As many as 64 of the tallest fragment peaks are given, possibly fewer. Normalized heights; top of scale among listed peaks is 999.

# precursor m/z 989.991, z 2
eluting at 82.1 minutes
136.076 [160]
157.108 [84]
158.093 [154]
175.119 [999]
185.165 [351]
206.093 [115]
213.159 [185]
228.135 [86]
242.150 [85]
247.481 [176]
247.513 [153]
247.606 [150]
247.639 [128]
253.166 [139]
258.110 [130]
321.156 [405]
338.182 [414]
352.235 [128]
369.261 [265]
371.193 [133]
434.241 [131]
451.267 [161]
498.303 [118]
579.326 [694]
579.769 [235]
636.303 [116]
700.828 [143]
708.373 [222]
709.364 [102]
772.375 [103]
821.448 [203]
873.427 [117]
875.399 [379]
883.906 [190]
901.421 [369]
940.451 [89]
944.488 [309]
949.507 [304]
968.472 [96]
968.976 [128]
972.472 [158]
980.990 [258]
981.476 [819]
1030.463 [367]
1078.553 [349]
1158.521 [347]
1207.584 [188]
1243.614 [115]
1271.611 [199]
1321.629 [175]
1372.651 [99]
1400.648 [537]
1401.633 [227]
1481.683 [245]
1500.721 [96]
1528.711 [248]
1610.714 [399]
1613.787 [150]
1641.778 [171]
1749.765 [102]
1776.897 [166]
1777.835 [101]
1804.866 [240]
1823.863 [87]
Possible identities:
* VLREC[+57.0215]NEEQLEQIYR (confidence 0.99)
Elemental formula: C83H135N25O29S | Theoretical neutral mass: 1977.9578 Da | Bonds covered: 14 of 14 | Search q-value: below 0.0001 | Source protein: Vitellogenin-6 (vit-6, P18948) | Position in protein: 380-394 | Protein's organism: Caenorhabditis elegans | Precursor neutral mass: 1977.967 Da
What each peak is: 136.08 imm Y; 157.11 y1-H2O; 158.09 y1-NH3; 175.12 y1; 185.17 a2; 213.16 b2; 242.15 internal QL; 258.11 internal EQ; 321.16 y2-NH3; 338.18 y2; 352.24 b3-NH3; 369.26 b3; 371.19 internal EQL; 434.24 y3-NH3; 451.27 y3; 498.30 b4; 579.33 y4; 579.77 b9 2+; 636.30 b10 2+; 700.83 b11 2+; 708.37 y5; 772.38 b6; 821.45 y6; 873.43 a7; 875.40 y13-NH3 2+; 883.91 y13 2+; 901.42 b7; 940.45 y14 2+; 949.51 y7; 980.99 p-H2O 2+; 981.48 p-NH3 2+; 1030.46 b8; 1078.55 y8; 1158.52 b9; 1207.58 y9; 1243.61 a10; 1271.61 b10; 1321.63 y10; 1372.65 a11; 1400.65 b11; 1481.68 y11; 1500.72 a12; 1528.71 b12; 1610.71 y12; 1613.79 a13; 1641.78 b13; 1749.77 y13-NH3; 1804.87 b14

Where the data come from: Species in the dataset: Caenorhabditis elegans and Homo sapiens. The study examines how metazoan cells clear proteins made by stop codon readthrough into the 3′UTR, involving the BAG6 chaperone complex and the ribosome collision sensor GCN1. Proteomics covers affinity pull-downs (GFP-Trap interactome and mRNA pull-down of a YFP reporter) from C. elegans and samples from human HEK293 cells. Cleavage enzyme: trypsin. Instrument = Q Exactive HF; fragmentation = HCD.